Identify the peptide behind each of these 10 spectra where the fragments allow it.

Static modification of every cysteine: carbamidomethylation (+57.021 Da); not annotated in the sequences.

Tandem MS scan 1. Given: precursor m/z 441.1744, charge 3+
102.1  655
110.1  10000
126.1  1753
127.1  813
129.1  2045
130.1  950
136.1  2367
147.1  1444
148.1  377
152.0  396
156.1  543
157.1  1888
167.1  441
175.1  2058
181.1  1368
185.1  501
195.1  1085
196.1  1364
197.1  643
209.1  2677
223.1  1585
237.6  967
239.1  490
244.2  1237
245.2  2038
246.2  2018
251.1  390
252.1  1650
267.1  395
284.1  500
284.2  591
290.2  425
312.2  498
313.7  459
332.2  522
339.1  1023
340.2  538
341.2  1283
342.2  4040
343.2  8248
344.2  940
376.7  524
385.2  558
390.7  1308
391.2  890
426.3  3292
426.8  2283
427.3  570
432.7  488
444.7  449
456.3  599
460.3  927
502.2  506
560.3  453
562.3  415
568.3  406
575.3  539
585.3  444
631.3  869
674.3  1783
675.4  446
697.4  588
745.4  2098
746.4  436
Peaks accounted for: 342.2 -> y2, 426.3 -> y7-98^2 or b3-17, 175.1 -> y1, 157.1 -> y1-18, 390.7 -> y6-98^2, 244.2 -> y2-98, 697.4 -> y5, 568.3 -> y4
Peptide: KY[Phospho]AT[Phospho]ELIS[Phospho]R via the M+1 peak
Confidence: very strong
Close rivals: -
Modifications: phosphorylation on Y2, phosphorylation on T4 and phosphorylation on S8
Theoretical neutral mass: 1319.4965 Da
Share of listed intensity explained: 18%
Cleavages seen: 4 of 8

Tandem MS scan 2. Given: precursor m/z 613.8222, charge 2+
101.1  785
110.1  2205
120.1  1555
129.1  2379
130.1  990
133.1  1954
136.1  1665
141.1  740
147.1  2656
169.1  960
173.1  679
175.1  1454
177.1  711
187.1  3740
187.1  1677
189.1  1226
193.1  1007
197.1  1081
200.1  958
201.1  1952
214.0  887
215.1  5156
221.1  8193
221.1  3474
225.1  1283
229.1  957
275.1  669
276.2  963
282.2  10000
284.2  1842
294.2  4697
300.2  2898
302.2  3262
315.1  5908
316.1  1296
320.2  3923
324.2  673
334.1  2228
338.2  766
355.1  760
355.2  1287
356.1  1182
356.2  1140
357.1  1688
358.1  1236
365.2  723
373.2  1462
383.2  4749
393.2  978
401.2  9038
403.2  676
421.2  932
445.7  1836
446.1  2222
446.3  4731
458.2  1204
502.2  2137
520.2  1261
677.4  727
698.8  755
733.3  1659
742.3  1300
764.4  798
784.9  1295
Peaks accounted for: 401.2 -> b3-98, 300.2 -> b2-18, 147.1 -> y1, 129.1 -> y1-18, 502.2 -> y4, 373.2 -> y3, 355.2 -> y3-18
Peptide: [Acetyl]-M[Oxidation]KT[Phospho]LLELLK
Confidence: very strong
Close rivals: -
Modifications: acetylation on the N-terminus, oxidation on M1 and phosphorylation on T3
Theoretical neutral mass: 1225.6393 Da
Share of listed intensity explained: 16%
Cleavages seen: 3 of 8

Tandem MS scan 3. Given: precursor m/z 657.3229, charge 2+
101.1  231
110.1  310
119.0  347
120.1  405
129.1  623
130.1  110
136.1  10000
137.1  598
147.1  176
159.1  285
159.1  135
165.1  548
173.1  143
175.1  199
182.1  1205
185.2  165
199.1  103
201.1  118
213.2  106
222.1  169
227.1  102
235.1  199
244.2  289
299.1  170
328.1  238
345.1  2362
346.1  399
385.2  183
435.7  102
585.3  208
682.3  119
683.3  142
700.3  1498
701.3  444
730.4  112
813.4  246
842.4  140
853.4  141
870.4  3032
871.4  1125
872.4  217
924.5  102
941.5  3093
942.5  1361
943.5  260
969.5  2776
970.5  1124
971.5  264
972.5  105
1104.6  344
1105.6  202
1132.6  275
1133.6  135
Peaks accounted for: nothing assigned
Peptide: unknown

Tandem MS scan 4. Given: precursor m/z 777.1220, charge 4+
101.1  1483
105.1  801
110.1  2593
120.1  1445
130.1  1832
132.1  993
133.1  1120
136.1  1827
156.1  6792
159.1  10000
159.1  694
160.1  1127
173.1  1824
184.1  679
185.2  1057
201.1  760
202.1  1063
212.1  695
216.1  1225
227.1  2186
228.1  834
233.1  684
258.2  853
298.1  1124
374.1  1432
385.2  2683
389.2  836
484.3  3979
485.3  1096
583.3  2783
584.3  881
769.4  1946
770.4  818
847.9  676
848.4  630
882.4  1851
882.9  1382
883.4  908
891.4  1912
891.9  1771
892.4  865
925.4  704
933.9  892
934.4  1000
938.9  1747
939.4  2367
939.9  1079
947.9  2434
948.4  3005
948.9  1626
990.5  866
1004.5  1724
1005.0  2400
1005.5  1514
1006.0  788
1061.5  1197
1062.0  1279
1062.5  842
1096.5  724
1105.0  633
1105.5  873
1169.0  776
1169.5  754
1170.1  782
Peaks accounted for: nothing assigned
Peptide: not identified

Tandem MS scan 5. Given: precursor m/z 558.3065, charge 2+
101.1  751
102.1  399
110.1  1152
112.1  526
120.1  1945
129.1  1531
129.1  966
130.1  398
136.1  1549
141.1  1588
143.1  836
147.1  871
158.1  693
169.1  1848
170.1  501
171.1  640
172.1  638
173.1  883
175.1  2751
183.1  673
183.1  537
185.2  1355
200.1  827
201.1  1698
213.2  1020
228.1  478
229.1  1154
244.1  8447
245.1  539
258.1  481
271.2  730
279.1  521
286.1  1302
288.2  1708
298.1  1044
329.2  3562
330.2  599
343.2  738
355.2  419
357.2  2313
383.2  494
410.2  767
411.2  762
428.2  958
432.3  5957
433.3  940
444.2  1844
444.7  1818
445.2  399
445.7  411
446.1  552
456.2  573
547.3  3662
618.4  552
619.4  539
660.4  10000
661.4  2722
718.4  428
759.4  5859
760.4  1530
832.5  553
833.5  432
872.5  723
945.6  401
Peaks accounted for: 660.4 -> y4, 759.4 -> y5, 547.3 -> y3, 175.1 -> y1, 661.4 -> y4 iso1, 760.4 -> y5 iso1, 872.5 -> y6, 158.1 -> y1-17, 355.2 -> b3
Peptide: LKLVLEY[Phospho]R via the M+2 peak
Confidence: strong
Close rivals: -
Modifications: phosphorylation on Y7
Theoretical neutral mass: 1112.5995 Da
Share of listed intensity explained: 30%
Cleavages seen: 5 of 7

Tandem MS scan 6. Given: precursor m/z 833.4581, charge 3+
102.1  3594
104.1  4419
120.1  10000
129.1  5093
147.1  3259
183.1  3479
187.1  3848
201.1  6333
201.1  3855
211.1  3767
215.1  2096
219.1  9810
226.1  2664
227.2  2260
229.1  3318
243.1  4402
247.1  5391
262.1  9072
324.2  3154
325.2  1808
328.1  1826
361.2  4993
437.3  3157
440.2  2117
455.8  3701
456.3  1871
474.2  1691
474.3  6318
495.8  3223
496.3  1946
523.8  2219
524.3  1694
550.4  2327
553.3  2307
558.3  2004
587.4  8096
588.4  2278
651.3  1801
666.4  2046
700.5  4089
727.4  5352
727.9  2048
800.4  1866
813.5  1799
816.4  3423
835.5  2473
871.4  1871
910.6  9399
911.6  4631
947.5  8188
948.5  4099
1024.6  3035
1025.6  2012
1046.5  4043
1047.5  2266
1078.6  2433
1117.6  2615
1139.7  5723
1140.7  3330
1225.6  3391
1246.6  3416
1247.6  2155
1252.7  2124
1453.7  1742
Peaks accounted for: nothing assigned
Peptide: no reliable match

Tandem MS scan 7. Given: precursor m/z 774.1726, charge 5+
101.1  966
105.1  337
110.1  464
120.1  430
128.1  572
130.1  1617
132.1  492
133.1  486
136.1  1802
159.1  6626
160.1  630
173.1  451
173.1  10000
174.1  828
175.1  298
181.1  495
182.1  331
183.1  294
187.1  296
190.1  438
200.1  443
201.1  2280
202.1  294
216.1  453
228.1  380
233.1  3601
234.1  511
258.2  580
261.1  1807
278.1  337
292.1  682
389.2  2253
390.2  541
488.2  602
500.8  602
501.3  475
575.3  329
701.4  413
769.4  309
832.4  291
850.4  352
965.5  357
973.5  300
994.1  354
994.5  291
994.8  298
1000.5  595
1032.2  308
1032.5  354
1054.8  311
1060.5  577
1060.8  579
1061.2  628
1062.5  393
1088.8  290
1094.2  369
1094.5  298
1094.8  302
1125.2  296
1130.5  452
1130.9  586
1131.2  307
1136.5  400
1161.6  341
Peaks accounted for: nothing assigned
Peptide: no reliable match

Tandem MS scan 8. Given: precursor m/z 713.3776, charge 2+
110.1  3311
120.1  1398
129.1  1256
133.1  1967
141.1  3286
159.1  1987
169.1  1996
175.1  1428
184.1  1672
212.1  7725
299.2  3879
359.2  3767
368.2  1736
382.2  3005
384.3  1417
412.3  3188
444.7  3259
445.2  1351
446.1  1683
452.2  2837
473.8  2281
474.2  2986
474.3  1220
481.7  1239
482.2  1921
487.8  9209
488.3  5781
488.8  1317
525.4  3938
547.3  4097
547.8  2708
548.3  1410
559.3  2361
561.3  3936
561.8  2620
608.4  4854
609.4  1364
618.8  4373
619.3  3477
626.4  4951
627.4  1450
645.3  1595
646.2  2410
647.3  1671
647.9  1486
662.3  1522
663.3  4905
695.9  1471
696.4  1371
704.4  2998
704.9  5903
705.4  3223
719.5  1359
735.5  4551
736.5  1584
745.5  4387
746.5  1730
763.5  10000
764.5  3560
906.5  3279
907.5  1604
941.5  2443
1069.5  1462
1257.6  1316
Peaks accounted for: nothing assigned
Peptide: unassigned

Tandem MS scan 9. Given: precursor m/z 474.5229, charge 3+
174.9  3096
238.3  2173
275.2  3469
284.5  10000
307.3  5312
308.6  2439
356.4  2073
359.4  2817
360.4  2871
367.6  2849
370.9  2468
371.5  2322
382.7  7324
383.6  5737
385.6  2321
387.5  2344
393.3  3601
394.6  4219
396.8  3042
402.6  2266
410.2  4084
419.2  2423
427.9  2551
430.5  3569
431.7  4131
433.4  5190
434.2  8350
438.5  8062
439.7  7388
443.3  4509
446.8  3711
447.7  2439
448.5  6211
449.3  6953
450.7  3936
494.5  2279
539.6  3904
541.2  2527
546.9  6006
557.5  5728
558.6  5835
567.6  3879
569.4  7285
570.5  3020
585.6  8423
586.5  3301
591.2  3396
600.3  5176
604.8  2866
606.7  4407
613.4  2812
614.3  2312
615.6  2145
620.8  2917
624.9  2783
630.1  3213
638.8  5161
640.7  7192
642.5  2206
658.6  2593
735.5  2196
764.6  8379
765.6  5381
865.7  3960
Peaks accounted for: 382.7 -> y6^2, 567.6 -> b10^2, 430.5 -> y4, 174.9 -> y1, 604.8 -> y11-98^2, 359.4 -> y3
Peptide: DAREN[Deamidated]AS[Phospho]S[Phospho]AALR
Confidence: moderate
Close rivals: DARENAS[Phospho]S[Phospho]AALR via the M+1 peak, very weak

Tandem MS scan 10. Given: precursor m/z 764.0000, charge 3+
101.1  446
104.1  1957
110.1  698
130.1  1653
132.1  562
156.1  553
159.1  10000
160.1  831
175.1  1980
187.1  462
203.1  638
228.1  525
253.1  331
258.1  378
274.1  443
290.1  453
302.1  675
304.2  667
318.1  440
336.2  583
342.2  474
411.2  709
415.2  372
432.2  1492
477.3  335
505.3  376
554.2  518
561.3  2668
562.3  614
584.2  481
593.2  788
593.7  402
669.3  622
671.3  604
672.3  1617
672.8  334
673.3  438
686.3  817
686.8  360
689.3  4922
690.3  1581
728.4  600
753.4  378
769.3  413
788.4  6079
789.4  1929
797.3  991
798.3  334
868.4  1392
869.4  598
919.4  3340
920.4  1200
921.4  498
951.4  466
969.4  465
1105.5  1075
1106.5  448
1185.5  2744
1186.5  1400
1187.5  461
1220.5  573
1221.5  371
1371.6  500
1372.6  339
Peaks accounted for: 159.1 -> immonium W, 689.3 -> y5, 175.1 -> y1, 104.1 -> immonium M, 672.3 -> y5-17, 690.3 -> y5 iso1, 432.2 -> y3, 302.1 -> b3, 304.2 -> y2, 671.3 -> y5-18, 274.1 -> a3, 415.2 -> y3-17
Peptide: MGLTFVDRM[Oxidation]Y[Phospho]CEAWKER via the M+2 peak
Confidence: moderate
Close rivals: MGLT[Phospho]FVDRM[Oxidation]YCEAWKER via the M+2 peak, very weak; M[Oxidation]GLTFVDRMY[Phospho]CEAWKER via the M+2 peak, very weak

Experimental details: Source species: Oryza sativa. The study asks how the rice NAC transcription factor ONAC023 is moved into the nucleus under drought and heat stress. Anti-FLAG immunoprecipitation followed by mass spectrometry was done on seedlings of a line overexpressing FLAG-tagged ONAC023 and on wild-type seedlings, after drought or heat stress, in two repeats, to find interacting proteins. MS used: LTQ Orbitrap Velos. Fragment masses are of low resolution, good to about 0.5 m/z.